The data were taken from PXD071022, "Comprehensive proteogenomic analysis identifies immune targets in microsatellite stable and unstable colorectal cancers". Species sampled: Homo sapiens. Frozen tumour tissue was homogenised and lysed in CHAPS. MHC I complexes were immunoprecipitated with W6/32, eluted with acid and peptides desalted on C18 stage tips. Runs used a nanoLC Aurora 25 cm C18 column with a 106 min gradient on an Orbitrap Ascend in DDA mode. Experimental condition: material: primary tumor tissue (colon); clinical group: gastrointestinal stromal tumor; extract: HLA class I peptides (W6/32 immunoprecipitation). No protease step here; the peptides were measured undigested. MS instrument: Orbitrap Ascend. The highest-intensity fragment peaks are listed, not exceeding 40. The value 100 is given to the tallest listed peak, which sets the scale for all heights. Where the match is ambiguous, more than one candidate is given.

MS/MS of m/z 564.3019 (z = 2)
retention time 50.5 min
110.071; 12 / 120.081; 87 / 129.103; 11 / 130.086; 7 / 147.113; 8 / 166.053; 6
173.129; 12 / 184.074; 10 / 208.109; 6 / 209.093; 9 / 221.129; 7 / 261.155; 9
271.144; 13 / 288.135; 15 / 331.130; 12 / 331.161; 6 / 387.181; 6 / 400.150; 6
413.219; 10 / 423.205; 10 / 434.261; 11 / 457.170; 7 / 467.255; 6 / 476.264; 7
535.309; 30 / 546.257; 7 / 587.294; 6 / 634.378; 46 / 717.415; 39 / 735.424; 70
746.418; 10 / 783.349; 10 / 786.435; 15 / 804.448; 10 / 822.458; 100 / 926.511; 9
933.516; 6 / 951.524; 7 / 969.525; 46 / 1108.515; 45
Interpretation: GTFSTVTSTVK [confident, 99%]
Monoisotopic mass: 1126.5870 Da
Error: +2.0 ppm
Explained intensity: 66%
Bond coverage: 7 of 10
From protein: Signal recognition particle receptor subunit alpha (SRPRA, P08240)
Position in protein: 376-386
Organism: Homo sapiens
Neutral mass: 1126.589 Da
Fragment matches:
120.081,immonium F
129.103,y1-H2O
130.086,y1-NH3
147.113,y1
288.135,b3-H2O
434.261,y4
476.264,y9-H2O²⁺
535.309,y5
634.378,y6
717.415,y7-H2O
735.424,y7
804.448,y8-H2O
822.458,y8
951.524,y9-H2O
969.525,y9